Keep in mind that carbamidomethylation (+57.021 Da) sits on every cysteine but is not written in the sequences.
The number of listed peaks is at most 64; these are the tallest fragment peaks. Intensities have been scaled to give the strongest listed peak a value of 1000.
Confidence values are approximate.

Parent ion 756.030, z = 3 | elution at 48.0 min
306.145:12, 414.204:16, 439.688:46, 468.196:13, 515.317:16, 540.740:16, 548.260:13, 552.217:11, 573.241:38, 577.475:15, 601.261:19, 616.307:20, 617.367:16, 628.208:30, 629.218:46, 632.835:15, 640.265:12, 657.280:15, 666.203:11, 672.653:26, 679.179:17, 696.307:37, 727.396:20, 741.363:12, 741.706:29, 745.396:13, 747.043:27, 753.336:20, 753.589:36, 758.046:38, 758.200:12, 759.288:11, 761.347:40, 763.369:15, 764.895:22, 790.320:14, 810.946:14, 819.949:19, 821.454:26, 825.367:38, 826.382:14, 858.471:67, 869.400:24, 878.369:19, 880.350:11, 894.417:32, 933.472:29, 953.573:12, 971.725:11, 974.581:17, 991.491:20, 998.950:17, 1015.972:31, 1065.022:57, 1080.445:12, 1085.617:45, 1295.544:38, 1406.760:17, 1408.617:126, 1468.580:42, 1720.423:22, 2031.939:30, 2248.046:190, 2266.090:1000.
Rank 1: HSQCDLHTTTNILETPLASK [high]
Mods: only the fixed ones
Chemical formula: C95H156N28O34S
Calculated monoisotopic mass: 2265.1059 Da
Explained intensity: 59%
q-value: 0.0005
Neutral mass: 2265.068 Da
Order taken from the database: S2-D5, L6-H7, E14-T15, P16-K20
Labelled peaks:
* 515.317 = y(5)+
* 745.396 = y(7)+
* 858.471 = y(8)+
* 1085.617 = y(10)+
* 819.949 = y(15)++
* 1065.022 = y(19)++
* 628.208 = b(5)+
* 878.369 = b(7)+
* 439.688 = b(7)++
* 1080.445 = b(9)+
* 540.740 = b(9)++
* 1295.544 = b(11)+
* 1408.617 = b(12)+
* 761.347 = b(13)++
* 727.396 = y(7)-H2O+
* 953.573 = y(9)-H2O+
* 810.946 = y(15)-H2O++
* 696.307 = b(12)-NH3++
* 2266.090 = precursor+

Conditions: The peptides come from proteins digested with trypsin. Recorded on timsTOF Pro.